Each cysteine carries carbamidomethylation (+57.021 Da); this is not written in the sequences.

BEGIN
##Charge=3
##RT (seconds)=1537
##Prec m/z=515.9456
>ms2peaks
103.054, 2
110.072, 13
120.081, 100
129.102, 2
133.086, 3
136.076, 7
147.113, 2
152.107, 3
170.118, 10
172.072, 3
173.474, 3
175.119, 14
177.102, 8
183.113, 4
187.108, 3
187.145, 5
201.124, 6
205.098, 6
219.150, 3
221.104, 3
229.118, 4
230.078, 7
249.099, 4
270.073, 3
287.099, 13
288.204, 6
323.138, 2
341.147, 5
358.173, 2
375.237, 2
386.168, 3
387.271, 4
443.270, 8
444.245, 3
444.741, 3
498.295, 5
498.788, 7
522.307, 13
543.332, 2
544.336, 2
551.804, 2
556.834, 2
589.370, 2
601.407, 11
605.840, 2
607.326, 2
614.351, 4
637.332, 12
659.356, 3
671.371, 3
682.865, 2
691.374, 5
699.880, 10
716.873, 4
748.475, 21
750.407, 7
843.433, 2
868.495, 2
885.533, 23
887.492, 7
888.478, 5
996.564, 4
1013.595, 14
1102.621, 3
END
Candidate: FGNDVQHFK[hydroxyisobutyryl]VLR
ID confidence: 0.90
Mass error: +3.2 ppm
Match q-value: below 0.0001
Taxon: Mus musculus
Precursor neutral mass: 1544.815 Da
Order not shown by the fragments: none
What each peak is:
  120.08 Imm-F
  885.53 y6
  748.48 y5
  175.12 y1
  1013.60 y7
  287.10 internal-GND
  110.07 Imm-H
  601.41 y4
  699.88 y11 2+
  443.27 y6 2+
  177.10 a2
  498.79 y7-NH3 2+
  230.08 internal-ND
  205.10 b2
  288.20 y2
  614.35 y9 2+
  387.27 y3
  996.56 y7-NH3
  671.37 y10 2+
  172.07 internal-GN
  386.17 internal-GNDV
  556.83 y8 2+
  605.84 y9-NH3 2+

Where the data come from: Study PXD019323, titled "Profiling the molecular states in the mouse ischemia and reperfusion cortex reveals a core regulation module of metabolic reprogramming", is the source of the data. In terms of species, the sample is from Mus musculus. The peptides result from digestion with trypsin. Instrument and fragmentation method: Q Exactive Plus, HCD.